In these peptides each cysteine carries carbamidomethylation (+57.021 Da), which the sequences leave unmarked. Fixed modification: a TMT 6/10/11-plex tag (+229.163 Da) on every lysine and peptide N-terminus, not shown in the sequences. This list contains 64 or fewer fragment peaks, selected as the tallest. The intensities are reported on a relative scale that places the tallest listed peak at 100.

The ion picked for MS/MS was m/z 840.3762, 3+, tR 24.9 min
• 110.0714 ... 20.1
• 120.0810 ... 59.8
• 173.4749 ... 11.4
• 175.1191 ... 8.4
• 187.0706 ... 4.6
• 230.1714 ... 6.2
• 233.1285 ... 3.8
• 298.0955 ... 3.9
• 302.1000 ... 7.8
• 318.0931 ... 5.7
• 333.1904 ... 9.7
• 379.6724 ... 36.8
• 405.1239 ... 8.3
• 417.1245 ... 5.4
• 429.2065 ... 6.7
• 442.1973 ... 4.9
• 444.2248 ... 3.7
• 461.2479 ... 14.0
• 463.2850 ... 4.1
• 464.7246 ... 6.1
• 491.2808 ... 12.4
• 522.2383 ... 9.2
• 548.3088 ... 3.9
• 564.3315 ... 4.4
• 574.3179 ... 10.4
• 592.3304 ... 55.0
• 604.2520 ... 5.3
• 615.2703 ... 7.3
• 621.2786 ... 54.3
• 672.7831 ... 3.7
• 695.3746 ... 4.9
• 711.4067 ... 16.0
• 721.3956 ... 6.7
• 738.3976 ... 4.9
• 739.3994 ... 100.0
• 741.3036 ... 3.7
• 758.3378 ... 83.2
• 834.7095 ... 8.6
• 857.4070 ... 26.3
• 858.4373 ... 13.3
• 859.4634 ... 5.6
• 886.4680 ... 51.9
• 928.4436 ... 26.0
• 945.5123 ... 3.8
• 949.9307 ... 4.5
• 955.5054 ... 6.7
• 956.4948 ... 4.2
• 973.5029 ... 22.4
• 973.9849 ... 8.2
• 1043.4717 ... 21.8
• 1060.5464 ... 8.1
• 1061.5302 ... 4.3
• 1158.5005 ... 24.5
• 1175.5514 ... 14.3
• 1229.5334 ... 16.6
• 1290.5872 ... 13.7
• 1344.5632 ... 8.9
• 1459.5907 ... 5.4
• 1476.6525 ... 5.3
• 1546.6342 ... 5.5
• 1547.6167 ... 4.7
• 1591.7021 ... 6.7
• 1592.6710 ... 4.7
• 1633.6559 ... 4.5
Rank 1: GGFTFFSSDDADDAVHCQGTR
Match confidence: near certain
Mods: only the fixed ones
Matched intensity: 88%
Cleavages seen: 17 of 20
Taxon: Chlamydomonas reinhardtii
Fragment assignments: b5 at 739.3994; y6 at 758.3378; imm F at 120.0810; b4 at 592.3304; y5 at 621.2786; b6 at 886.4680; y6(2+) at 379.6724; y7 at 857.4070; y8 at 928.4436; y10 at 1158.5005; b7 at 973.5029; y9 at 1043.4717; imm H at 110.0714; y11 at 1229.5334; a5 at 711.4067; b9 at 1175.5514; y4 at 461.2479; b10 at 1290.5872; b3 at 491.2808; b4-18 at 574.3179; y3 at 333.1904; y9(2+) at 522.2383; y12 at 1344.5632; y1 at 175.1191; SSDD internal at 405.1239; DDA internal at 302.1000; y11(2+) at 615.2703; y7(2+) at 429.2065; b5-18 at 721.3956; intact tag at 230.1714; y8(2+) at 464.7246; SDD internal at 318.0931; y14 at 1546.6342; DDAD internal at 417.1245; y13 at 1459.5907; b12 at 1476.6525; y5-17 at 604.2520; DA internal at 187.0706; y15 at 1633.6559; b16(2+) at 949.9307; a4 at 564.3315; a3 at 463.2850; HC internal at 298.0955; y4-17 at 444.2248; y12(2+) at 672.7831

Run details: Sample organism: Chlamydomonas reinhardtii. Recorded for this sample: material: extracellular vesicles from culture medium. Proteins were digested with trypsin. The mass spectrometer used was Orbitrap Fusion, with HCD as the fragmentation method.